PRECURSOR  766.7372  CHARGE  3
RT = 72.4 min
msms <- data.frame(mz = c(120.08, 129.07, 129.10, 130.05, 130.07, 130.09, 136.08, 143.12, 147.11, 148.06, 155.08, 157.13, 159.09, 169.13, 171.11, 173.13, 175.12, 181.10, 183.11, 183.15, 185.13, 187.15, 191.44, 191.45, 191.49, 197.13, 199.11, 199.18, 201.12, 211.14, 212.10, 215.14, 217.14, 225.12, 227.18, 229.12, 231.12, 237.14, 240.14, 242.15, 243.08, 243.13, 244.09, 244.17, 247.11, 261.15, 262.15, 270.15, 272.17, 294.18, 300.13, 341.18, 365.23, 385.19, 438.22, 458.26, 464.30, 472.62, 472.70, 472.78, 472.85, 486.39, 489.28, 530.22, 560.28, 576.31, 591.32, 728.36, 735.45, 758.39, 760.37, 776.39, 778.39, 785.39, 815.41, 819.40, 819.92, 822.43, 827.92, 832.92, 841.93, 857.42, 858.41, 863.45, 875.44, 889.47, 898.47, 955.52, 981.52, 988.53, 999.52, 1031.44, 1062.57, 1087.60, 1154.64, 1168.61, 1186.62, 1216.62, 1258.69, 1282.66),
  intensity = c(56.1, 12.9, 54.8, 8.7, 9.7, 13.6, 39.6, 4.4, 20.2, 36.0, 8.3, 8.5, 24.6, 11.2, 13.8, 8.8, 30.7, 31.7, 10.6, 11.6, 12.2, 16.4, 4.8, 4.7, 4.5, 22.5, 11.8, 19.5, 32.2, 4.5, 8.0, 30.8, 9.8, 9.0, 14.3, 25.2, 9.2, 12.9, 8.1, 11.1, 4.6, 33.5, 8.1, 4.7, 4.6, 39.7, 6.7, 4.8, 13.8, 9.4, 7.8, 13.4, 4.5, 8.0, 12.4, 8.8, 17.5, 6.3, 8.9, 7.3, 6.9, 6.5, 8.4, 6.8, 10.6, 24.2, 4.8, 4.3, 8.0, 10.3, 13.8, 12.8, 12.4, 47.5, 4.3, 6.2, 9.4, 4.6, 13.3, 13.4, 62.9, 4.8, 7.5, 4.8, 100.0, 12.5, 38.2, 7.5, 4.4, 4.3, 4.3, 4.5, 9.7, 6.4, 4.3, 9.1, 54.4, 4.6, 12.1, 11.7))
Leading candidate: KVHVTKDMTLEGDDLILEIE [90%]
Elemental formula: C100H168N24O35S | Mass error: +3.2 ppm | Explained intensity: 22% | Bonds covered: 7 of 19 | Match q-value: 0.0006 | Species: Homo sapiens | Observed mass: 2297.190 Da | Stretches of unproven order: K1-H3, T5-D14, L17-E18
Peak identities: {"y1 +E": 148.06, "y2 +I": 261.15, "b3 +KVH": 365.23, "b4 +V": 464.30, "b14^2+": 785.39, "b15^2+ +L": 841.93, "b16^2+ +I": 898.47, "y1-H2O": 130.05, "y2-H2O": 243.13, "b2-NH3": 211.14, "b14-H2O^2+": 776.39, "b15-H2O^2+": 832.92, "b16-H2O^2+": 889.47}

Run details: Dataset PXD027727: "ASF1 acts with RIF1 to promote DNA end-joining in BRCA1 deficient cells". The sample was taken from Homo sapiens. The protein sample was treated with trypsin for digestion. Peptides were fragmented with HCD and the spectra were recorded on Q Exactive HF.